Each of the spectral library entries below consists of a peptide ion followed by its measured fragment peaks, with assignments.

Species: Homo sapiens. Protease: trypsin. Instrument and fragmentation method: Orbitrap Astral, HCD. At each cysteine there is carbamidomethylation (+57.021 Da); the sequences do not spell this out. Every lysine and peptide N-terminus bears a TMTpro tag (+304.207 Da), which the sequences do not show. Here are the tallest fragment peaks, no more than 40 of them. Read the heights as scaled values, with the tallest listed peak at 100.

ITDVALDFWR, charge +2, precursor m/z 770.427
159.092 (27%) <immonium W>
175.119 (42%) <y(1)+>
211.143 (18%)
217.081 (25%) <int TD>
305.213 (25%) <tag ion>
353.227 (17%)
390.301 (41%) <a(1)+>
404.281 (16%)
418.298 (54%) <b(1)+>
433.206 (17%)
451.319 (16%)
508.267 (100%) <y(3)+>
559.311 (25%)
584.334 (15%)
634.373 (39%) <b(3)+>
677.311 (18%)
718.858 (16%)
733.443 (26%) <b(4)+>
736.373 (15%) <y(5)+>
804.479 (22%) <b(5)+>
808.416 (19%)
863.434 (15%)
906.480 (96%) <y(7)+>
917.568 (33%) <b(6)+>
935.940 (20%)
968.564 (45%)
972.561 (30%)
981.571 (17%)
986.570 (37%)
986.911 (97%)
987.575 (45%)
1104.563 (21%)
1122.545 (26%)
1219.554 (18%)
1264.701 (25%)
1378.715 (47%)
1381.731 (29%)
1382.751 (23%)
1383.716 (44%)
1400.285 (23%)
Confidence: confident, 99%